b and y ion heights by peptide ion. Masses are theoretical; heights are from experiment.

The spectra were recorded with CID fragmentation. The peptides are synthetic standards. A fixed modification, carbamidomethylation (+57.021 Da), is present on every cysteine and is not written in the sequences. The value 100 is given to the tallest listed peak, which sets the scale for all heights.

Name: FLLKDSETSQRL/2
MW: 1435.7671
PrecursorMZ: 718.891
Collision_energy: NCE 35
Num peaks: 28
261.160 21 b2
288.203 2 y2
367.196 1 y6++
374.244 9 b3
416.262 4 y3
417.224 1 b7++
468.225 1 y8++
502.339 4 b4
503.294 11 y4
511.264 3 b9++
532.273 50 y9++
575.293 2 b10++
588.815 85 y10++
604.341 35 y5
617.366 24 b5
645.357 9 y11++
653.344 29 b11++
704.398 9 b6
733.384 10 y6
820.416 49 y7
833.440 13 b7
934.488 5 b8
935.443 100 y8
1021.520 2 b9
1063.538 31 y9
1149.579 2 b10
1176.622 19 y10
1305.680 1 b11

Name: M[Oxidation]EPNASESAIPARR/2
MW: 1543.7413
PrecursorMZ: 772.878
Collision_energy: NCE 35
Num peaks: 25
277.085 1 b2
331.220 1 y2
374.138 3 b3
402.257 1 y3
450.257 3 y8++
493.773 3 y9++
499.310 8 y4
529.291 11 y10++
559.218 28 b5
586.313 5 y11++
612.394 3 y5
634.839 100 y12++
646.250 5 b6
683.431 6 y6
685.822 2 b13++
899.506 1 y8
933.362 3 b9
986.538 3 y9
1046.446 5 b10
1057.575 1 y10
1143.499 2 b11
1171.618 1 y11
1214.536 1 b12
1268.671 1 y12
1370.637 4 b13

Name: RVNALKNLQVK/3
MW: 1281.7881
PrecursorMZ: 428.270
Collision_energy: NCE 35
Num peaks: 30
123.594 1 y2++
147.113 9 y1
221.132 1 b4++
246.181 9 y2
256.177 2 b2
277.674 1 b5++
301.187 2 y5++
341.722 2 b6++
365.235 16 y6++
370.220 9 b3
374.240 5 y3
398.743 11 b7++
441.257 51 b4
455.285 11 b8++
457.295 1 y8++
487.324 19 y4
514.317 3 y9++
519.314 6 b9++
554.341 100 b5
563.851 1 y10++
568.849 10 b10++
601.367 76 y5
682.436 13 b6
729.462 24 y6
796.479 1 b7
842.546 1 y7
909.563 1 b8
913.583 1 y8
1027.626 1 y9
1037.621 1 b9

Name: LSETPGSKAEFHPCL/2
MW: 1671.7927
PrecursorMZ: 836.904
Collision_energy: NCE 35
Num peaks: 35
292.133 4 y2
330.166 3 b3
389.185 63 y3
431.214 6 b4
436.230 1 b9++
437.200 1 y7++
501.247 3 y8++
526.244 6 y4
528.266 1 b5
573.274 7 y10++
574.285 3 b11++
585.288 4 b6
621.800 44 y11++
642.815 3 b12++
672.320 40 b7
672.324 40 y12++
673.313 22 y5
691.341 7 b13++
736.846 11 y13++
771.356 26 b14++
780.362 24 y14++
800.415 7 b8
802.355 13 y6
871.452 7 b9
873.392 14 y7
1000.495 19 b10
1001.487 14 y8
1088.519 5 y9
1145.541 5 y10
1147.563 15 b11
1242.594 61 y11
1284.622 100 b12
1343.641 3 y12
1381.675 1 b13
1559.716 1 y14

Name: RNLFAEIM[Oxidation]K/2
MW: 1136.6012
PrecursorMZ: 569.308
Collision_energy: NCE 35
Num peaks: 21
266.156 1 b4++
271.151 2 b2
294.148 21 y2
301.674 1 b5++
304.160 1 y5++
366.195 2 b6++
384.235 4 b3
407.232 35 y3
422.737 6 b7++
491.257 1 y8++
496.255 4 b8++
531.304 15 b4
536.275 8 y4
602.341 17 b5
607.312 6 y5
731.383 100 b6
754.380 2 y6
844.468 78 b7
867.464 2 y7
981.507 5 y8
991.503 38 b8

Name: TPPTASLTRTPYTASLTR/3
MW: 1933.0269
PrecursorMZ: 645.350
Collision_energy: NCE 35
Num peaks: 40
195.129 1 y3++
199.108 14 b2
274.164 1 y5++
276.167 2 y2
296.160 4 b3
324.687 1 y6++
389.251 3 y3
397.208 5 b4
406.219 2 y7++
454.745 11 y8++
463.259 5 b9++
468.245 11 b5
476.283 7 y4
505.269 7 y9++
513.783 30 b10++
547.320 8 y5
555.277 6 b6
562.309 8 b11++
583.320 12 y10++
633.844 100 y11++
648.367 2 y6
668.361 7 b7
690.386 22 y12++
694.364 8 b13++
729.883 11 b14++
733.902 74 y13++
769.409 53 b8
769.420 53 y14++
773.399 8 b15++
811.431 16 y7
819.944 65 y15++
829.941 7 b16++
880.465 5 b17++
908.484 18 y8
916.997 12 y17++
925.510 3 b9
1009.531 6 y9
1026.558 4 b10
1123.611 1 b11
1286.674 1 b12

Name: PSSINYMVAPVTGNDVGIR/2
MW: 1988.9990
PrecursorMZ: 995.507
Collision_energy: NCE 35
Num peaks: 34
288.203 1 y2
345.224 1 y3
385.208 1 b4
444.293 5 y4
465.754 1 y9++
499.251 2 b5
514.280 1 y10++
559.320 1 y5
599.333 1 y12++
662.314 6 b6
673.363 1 y6
730.384 6 y7
793.355 5 b7
803.406 1 y15++
831.432 12 y8
892.423 17 b8
903.464 1 y17++
930.500 4 y9
963.460 29 b9
1027.553 100 y10
1060.513 1 b10
1098.590 79 y11
1159.582 6 b11
1197.659 29 y12
1260.629 4 b12
1317.651 1 b13
1328.699 24 y13
1431.694 1 b14
1491.762 10 y14
1546.721 4 b15
1605.805 8 y15
1645.789 2 b16
1718.889 1 y16
1815.895 2 b18

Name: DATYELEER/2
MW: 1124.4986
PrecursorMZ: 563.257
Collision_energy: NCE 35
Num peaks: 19
175.119 4 y1
187.071 10 b2
288.119 29 b3
304.162 23 y2
338.169 1 y5++
419.701 5 y6++
433.204 80 y3
451.182 10 b4
470.225 93 y7++
505.743 4 y8++
546.288 52 y4
580.225 19 b5
675.331 100 y5
693.309 22 b6
822.352 13 b7
838.394 91 y6
939.442 46 y7
951.394 7 b8
1010.479 1 y8

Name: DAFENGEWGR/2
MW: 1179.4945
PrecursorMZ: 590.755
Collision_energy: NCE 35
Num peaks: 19
175.119 2 y1
187.071 2 b2
232.140 14 y2
334.140 18 b3
418.220 40 y3
424.188 1 y7++
463.182 18 b4
497.723 100 y8++
533.241 4 y9++
547.262 10 y4
577.225 14 b5
604.284 34 y5
634.247 3 b6
718.327 51 y6
763.289 14 b7
847.369 49 y7
949.369 11 b8
994.438 11 y8
1006.390 4 b9

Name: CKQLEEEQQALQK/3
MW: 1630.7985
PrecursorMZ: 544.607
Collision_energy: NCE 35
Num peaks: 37
194.631 1 y3++
209.099 1 b3++
230.150 1 y4++
265.641 1 b4++
275.171 15 y2
289.133 4 b2
294.179 3 y5++
330.163 10 b5++
358.208 10 y6++
388.255 25 y3
394.684 22 b6++
417.191 5 b3
422.730 8 y7++
459.205 100 b7++
459.293 100 y4
487.251 13 y8++
523.235 40 b8++
530.276 16 b4
587.264 73 b9++
587.351 73 y5
608.314 2 y10++
622.782 34 b10++
659.318 23 b5
672.344 4 y11++
679.324 25 b11++
715.410 37 y6
736.391 2 y12++
743.354 95 b12++
788.361 15 b6
844.452 12 y7
917.403 10 b7
973.495 7 y8
1045.462 3 b8
1102.537 1 y9
1173.521 1 b9
1244.558 1 b10
1357.642 1 b11

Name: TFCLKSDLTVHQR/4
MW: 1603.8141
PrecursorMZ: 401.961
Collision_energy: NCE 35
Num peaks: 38
175.119 1 y1
214.122 1 y5+++
220.622 3 y3++
249.123 5 b2
270.156 1 y4++
290.159 1 y7+++
303.178 2 y2
319.170 1 y8+++
320.680 1 y5++
325.670 1 b5++
361.868 1 y9+++
377.222 11 y6++
409.154 1 b3
426.700 1 b7++
434.735 2 y7++
434.889 2 b11+++
440.236 5 y3
452.907 100 y11+++
477.575 1 b12+++
478.251 8 y8++
483.242 1 b8++
501.929 75 y12+++
522.238 1 b4
533.766 1 b9++
539.305 2 y4
542.299 2 y9++
583.300 1 b10++
598.841 2 y10++
640.353 1 y5
650.333 1 b5
651.829 1 b11++
678.856 1 y11++
752.390 1 y12++
753.437 1 y6
852.392 1 b7
955.496 1 y8
965.476 1 b8
1066.524 1 b9

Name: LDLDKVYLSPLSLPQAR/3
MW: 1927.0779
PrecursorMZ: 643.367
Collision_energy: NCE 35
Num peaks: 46
187.611 1 y3++
229.118 2 b2
236.137 4 y4++
246.156 1 y2
292.679 1 y5++
336.195 1 y6++
342.202 1 b3
342.700 1 b6++
374.215 1 y3
424.232 1 b7++
441.264 84 y8++
457.229 2 b4
471.267 100 y4
480.774 4 b8++
484.780 21 y9++
524.290 5 b9++
541.322 4 y10++
572.816 8 b10++
584.352 21 y5
585.324 6 b5
622.854 5 y11++
629.358 19 b11++
671.383 35 y6
672.388 21 y12++
672.874 21 b12++
684.393 4 b6
729.416 23 b13++
736.435 1 y13++
777.943 1 b14++
784.468 9 y7
793.949 3 y14++
841.972 5 b15++
847.456 6 b7
850.491 14 y15++
877.490 1 b16++
881.520 18 y8
908.004 2 y16++
960.540 14 b8
968.552 2 y9
1047.572 34 b9
1081.636 1 y10
1144.625 1 b10
1244.700 1 y11
1257.709 1 b11
1344.741 1 b12
1457.825 1 b13

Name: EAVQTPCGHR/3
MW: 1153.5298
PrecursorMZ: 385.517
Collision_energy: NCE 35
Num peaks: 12
175.119 2 y1
185.103 1 y3++
201.087 1 b2
300.155 1 b3
313.645 43 y5++
369.199 8 y3
428.198 100 y7++
428.214 100 b4
477.732 8 y8++
513.251 2 y9++
626.283 1 y5
626.314 1 b6

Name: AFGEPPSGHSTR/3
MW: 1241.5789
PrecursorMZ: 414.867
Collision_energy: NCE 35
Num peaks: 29
175.119 1 y1
182.103 1 y3++
219.113 12 b2
250.632 1 y4++
276.134 1 b3
276.167 1 y2
279.143 1 y5++
322.659 1 y6++
363.199 1 y3
371.186 4 y7++
405.177 7 b4
419.712 8 y8++
440.701 1 b9++
484.217 1 b10++
484.233 1 y9++
500.258 1 y4
502.230 1 b5
512.744 100 y10++
534.741 1 b11++
557.279 2 y5
586.278 3 y11++
599.282 1 b6
644.311 1 y6
686.314 1 b7
741.364 2 y7
743.336 1 b8
838.417 1 y8
967.427 1 b10
967.459 1 y9